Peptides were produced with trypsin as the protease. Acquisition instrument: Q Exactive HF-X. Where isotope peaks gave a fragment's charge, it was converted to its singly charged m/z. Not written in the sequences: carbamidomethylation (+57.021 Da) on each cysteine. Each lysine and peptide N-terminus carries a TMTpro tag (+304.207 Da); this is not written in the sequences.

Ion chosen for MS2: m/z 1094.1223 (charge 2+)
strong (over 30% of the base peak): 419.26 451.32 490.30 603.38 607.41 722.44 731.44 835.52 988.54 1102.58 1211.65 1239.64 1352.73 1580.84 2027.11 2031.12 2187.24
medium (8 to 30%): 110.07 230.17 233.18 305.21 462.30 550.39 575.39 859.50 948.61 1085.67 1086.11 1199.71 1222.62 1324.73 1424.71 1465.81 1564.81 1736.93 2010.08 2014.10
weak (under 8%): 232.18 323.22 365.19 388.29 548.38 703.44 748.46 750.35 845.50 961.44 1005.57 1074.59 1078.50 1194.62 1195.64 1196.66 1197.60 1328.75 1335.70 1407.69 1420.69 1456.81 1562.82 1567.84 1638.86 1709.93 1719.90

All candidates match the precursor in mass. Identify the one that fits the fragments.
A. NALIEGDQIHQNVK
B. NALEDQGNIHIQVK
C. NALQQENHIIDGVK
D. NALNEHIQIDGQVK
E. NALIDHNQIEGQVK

C
b and y ions matched in the spectrum: 7 for A, 6 for B, 22 for C, 6 for D and 6 for E.

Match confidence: 99%
Annotated peaks: 607.41: y3+, 1239.64: b8+, 451.32: y1+, 2187.24: p+, 1580.84: b11+, 835.52: y5+, 1102.58: b7+, 603.38: b3+, 490.30: b2+, 722.44: y4+, 731.44: b4+, 1352.73: b9+, 419.26: b1+, 988.54: b6+, 1211.65: a8+, 859.50: b5+, 948.61: y6+, 1222.62: b8-NH3+, 305.21: intact tag, 1085.67: y7+, 1324.73: a9+, 1465.81: b10+, 1199.71: y8+, 110.07: immonium H, 462.30: a2+, 550.39: y2+, 575.39: a3+, 1736.93: b13+, 1335.70: b9-NH3+, 1328.75: y9+, 1562.82: b11-H2O+, 1456.81: y10+, 703.44: a4+, 1567.84: y11-NH3+, 365.19: int(NHI), 1719.90: b13-NH3+, 1074.59: a7+